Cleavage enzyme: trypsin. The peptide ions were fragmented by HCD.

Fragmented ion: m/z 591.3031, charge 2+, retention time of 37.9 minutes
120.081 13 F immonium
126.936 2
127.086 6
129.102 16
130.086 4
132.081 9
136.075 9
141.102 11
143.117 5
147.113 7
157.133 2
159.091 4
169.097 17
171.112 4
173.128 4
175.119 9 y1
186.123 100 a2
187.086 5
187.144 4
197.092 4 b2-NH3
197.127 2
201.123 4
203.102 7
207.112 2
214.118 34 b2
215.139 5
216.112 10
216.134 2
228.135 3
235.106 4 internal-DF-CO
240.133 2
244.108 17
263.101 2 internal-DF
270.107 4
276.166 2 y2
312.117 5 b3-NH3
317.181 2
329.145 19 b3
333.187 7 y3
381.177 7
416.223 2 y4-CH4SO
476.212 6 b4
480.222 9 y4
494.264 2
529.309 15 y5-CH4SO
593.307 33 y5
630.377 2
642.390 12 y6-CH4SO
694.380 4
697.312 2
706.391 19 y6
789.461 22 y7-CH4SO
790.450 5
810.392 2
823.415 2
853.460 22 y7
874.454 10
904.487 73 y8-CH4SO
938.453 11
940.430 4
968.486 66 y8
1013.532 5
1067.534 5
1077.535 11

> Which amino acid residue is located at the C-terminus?
Arginine [R].

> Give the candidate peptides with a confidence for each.
#1 NVDFIIM[Oxidation]GTR, 0.99

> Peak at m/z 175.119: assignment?
Peak m/z 175.119 -> y1: the last residue (R), charge 1+.

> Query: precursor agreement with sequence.
Computed m/z 591.3028, giving +0.5 ppm error.

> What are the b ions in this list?
b2, b3 and b4.